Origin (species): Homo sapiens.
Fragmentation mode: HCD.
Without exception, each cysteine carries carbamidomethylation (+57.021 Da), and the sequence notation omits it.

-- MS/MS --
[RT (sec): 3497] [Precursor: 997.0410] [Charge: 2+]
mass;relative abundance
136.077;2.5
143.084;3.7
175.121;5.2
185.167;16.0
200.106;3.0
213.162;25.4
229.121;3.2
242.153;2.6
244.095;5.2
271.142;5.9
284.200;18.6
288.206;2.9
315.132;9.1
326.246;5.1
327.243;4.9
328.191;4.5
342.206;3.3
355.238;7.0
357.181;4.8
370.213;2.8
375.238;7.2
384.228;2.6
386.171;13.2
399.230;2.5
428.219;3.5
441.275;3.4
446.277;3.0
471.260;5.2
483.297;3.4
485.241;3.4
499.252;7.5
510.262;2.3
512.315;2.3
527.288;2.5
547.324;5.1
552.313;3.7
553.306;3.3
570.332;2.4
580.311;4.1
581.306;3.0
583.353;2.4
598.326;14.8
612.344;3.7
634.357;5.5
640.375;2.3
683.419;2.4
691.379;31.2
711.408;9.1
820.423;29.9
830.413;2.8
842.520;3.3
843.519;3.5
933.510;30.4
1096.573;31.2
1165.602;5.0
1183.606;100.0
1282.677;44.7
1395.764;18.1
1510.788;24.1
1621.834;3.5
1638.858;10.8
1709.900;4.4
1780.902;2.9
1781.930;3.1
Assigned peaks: {"y(1)": 175.121, "y(2)": 288.206, "y(3)": 375.238, "y(4)": 446.277, "y(5)": 547.324, "y(6)": 634.357, "y(7)": 691.379, "y(8)": 820.423, "y(9)": 933.510, "y(10)": 1096.573, "y(11)": 1183.606, "y(12)": 1282.677, "y(13)": 1395.764, "y(14)": 1510.788, "y(15)": 1638.858, "y(16)": 1709.900, "b(2)": 213.162, "b(3)": 284.200, "b(4)": 355.238, "b(5)": 483.297, "b(6)": 598.326, "b(7)": 711.408, "y(11)-H2O": 1165.602, "y(15)-NH3": 1621.834, "b(6)-H2O": 580.311, "a(2)": 185.167, "a(4)": 327.243, "a(6)": 570.332, "a(7)": 683.419, "int AA": 143.084, "int AQ": 200.106, "int DL": 229.121, "int VAA": 242.153, "int QD": 244.095, "int AAQ": 271.142, "int AQD": 315.132, "int DLV": 328.191, "int QDL": 357.181, "int VAAQ": 370.213, "int AAQD": 386.171, "int AQDL": 428.219, "Y immonium": 136.077}
Possible identities: {"LVAAQDLVSYLEGSTASLR": "99%"}
Modifications: none
Calculated monoisotopic mass: 1992.0528 Da
Backbone bonds with an ion: 17 of 18
From protein: Toll/interleukin-1 receptor domain-containing adapter protein (TIRAP, P58753)
Protein positions: 97-115
Species: Homo sapiens
Residues whose order the peaks leave open: L1-V2